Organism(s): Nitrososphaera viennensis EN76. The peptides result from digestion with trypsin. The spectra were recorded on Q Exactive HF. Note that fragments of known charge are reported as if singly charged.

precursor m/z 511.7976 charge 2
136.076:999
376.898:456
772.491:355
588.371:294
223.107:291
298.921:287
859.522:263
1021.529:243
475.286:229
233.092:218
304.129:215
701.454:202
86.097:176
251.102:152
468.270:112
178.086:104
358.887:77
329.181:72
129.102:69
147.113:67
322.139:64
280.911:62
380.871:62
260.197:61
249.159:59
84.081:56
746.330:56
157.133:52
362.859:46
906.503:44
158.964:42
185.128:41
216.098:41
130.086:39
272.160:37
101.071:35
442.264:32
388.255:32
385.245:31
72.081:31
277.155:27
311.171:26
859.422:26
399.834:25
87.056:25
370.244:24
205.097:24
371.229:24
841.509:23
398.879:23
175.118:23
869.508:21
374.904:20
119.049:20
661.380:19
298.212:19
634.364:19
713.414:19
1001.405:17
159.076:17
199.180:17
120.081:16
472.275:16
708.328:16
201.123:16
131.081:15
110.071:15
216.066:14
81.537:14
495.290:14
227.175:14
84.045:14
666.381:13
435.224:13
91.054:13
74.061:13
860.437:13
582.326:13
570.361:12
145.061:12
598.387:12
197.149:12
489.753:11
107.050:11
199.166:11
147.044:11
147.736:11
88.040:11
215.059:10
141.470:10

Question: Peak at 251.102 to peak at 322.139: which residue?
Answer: Observed difference: 71.037. Matching residue: alanine (A). Residue mass: 71.037.

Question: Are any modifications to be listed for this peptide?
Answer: Modifications to report: none.

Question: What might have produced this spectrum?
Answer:
* YSALLSQLK: 99%

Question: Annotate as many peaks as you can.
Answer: immonium Q-NH3 (84.045) | immonium K-NH3 (84.081) | immonium L/I (86.097) | immonium Q (101.071) | y1-H2O (129.102) | y1-NH3 (130.086) | int(SA-CO) (131.081) | immonium Y (136.076) | y1 (147.113) | int(AL-CO) (157.133) | int(SA) (159.076) | int(AL) (185.128) | int(LL-CO) (199.180) | int(LS) (201.123) | int(SQ) (216.098) | a2 (223.107) | int(LL) (227.175) | b2-H2O (233.092) | b2 (251.102) | y2 (260.197) | int(SAL) (272.160) | int(ALL) (298.212) | b3-H2O (304.129) | int(LSQ-H2O) (311.171) | b3 (322.139) | int(LSQ) (329.181) | y3-H2O (370.244) | y3-NH3 (371.229) | int(SALL) (385.245) | y3 (388.255) | b4 (435.224) | int(LLSQ) (442.264) | y4 (475.286) | y5-H2O (570.361) | y5 (588.371) | y6 (701.454) | y7 (772.491) | y8-H2O (841.509) | y8 (859.522)

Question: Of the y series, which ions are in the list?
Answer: y1, y2, y3, y4, y5, y6, y7 and y8.

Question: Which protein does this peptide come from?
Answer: tRNA (guanine(46)-N(7))-methyltransferase (NVIE_015460, A0A060HKM2), residues 487 to 495.